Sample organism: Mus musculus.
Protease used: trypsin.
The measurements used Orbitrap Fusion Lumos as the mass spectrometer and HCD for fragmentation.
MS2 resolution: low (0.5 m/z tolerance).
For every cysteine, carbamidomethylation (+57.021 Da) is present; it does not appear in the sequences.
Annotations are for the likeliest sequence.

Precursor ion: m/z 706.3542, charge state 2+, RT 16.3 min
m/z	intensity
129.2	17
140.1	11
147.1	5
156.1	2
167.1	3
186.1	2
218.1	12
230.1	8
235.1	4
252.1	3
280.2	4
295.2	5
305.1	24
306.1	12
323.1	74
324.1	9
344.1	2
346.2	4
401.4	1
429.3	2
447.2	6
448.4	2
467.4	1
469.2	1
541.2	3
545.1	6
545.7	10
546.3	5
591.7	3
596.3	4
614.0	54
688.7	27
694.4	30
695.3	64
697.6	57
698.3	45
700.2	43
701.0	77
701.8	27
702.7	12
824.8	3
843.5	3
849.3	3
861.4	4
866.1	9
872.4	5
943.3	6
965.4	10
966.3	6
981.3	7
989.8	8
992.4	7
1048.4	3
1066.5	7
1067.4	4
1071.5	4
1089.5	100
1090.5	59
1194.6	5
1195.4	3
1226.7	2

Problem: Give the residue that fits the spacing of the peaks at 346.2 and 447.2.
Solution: The interval measures 101.0 and matches threonine (T), residue mass 101.0.

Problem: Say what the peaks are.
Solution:
* 147.1 = y1 +K
* 218.1 = y2 +A
* 346.2 = y3 +K
* 447.2 = y4 +T
* 546.3 = y5 +V
* 861.4 = y8 +DAE
* 992.4 = y9 +M
* 1089.5 = y10 +P
* 545.7 = y10(2+)
* 614.0 = y11(2+) +H
* 186.1 = b2 +AN
* 323.1 = b3 +H
* 866.1 = b8
* 965.4 = b9 +V
* 1066.5 = b10 +T
* 1194.6 = b11 +K
* 129.2 = y1-18
* 843.5 = y8-18
* 1071.5 = y10-18
* 305.1 = b3-18
* 849.3 = b8-17
* 1048.4 = b10-18
* 295.2 = a3
* 697.6 = p-18(2+)
* 698.3 = p-17(2+)
* 448.4 = y4 M+1
* 966.3 = b9 M+1
* 1067.4 = b10 M+1
* 1090.5 = y10 M+1
* 1195.4 = b11 M+1

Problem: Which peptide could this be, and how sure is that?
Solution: ANHPMDAEVTKAK
Conf.: confident
Other contenders: none

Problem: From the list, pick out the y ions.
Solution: y1, y2, y3, y4, y5, y8, y9, y10 and y11.

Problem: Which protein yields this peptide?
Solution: AP-2 complex subunit alpha-1 (Ap2a1, P17426), residues 895 to 907.